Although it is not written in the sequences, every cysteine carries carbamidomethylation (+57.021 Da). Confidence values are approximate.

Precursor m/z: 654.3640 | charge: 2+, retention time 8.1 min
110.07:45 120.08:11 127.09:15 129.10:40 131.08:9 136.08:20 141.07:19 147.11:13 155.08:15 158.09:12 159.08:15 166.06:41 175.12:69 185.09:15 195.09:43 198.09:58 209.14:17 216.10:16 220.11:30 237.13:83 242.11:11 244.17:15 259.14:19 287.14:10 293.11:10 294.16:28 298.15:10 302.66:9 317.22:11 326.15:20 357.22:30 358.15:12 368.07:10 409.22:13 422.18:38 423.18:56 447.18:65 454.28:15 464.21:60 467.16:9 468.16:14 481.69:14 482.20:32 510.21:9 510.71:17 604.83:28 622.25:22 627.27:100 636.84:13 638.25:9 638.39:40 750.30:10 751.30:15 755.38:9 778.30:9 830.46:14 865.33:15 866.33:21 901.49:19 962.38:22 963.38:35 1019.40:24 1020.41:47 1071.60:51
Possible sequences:
* VHGLAGTFAHGLK 0.99
Modified residues: none | Calculated mass: 1306.7146 Da | Precursor mass error: -0.9 ppm | Matched intensity: 23% | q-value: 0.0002 | Measured neutral mass: 1306.713 Da
Interpreted peaks:
110.07 45 immonium H
120.08 11 immonium F
127.09 15 ?
129.10 40 y(1)-H2O
131.08 9 ?
136.08 20 ?
141.07 19 ?
147.11 13 y(1)
155.08 15 ?
158.09 12 ?
159.08 15 ?
166.06 41 ?
175.12 69 ?
185.09 15 ?
195.09 43 ?
198.09 58 ?
209.14 17 a(2)
216.10 16 ?
220.11 30 ?
237.13 83 b(2)
242.11 11 ?
244.17 15 ?
259.14 19 ?
287.14 10 ?
293.11 10 ?
294.16 28 b(3)
298.15 10 ?
302.66 9 ?
317.22 11 y(3)
326.15 20 ?
357.22 30 ?
358.15 12 ?
368.07 10 ?
409.22 13 ?
422.18 38 ?
423.18 56 ?
447.18 65 ?
454.28 15 y(4)
464.21 60 ?
467.16 9 ?
468.16 14 ?
481.69 14 ?
482.20 32 ?
510.21 9 ?
510.71 17 ?
604.83 28 y(12)(2+)
622.25 22 ?
627.27 100 ?
636.84 13 ?
638.25 9 ?
638.39 40 ?
750.30 10 ?
751.30 15 ?
755.38 9 ?
778.30 9 ?
830.46 14 y(8)
865.33 15 ?
866.33 21 ?
901.49 19 y(9)
962.38 22 ?
963.38 35 ?
1019.40 24 ?
1020.41 47 ?
1071.60 51 y(11)

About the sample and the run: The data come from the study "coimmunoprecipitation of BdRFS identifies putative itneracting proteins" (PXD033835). Taxonomy: Brachypodium distachyon. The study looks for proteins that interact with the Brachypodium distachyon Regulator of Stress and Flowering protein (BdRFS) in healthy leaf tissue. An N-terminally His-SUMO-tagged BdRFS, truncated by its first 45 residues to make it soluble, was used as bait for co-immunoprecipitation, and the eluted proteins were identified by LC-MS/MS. Sample conditions: material: leaf; health: healthy; extract: co-immunoprecipitation eluate, in-gel trypsin digest. Proteins were cut into peptides with trypsin. The instrument was Q Exactive HF, and the fragmentation method was HCD.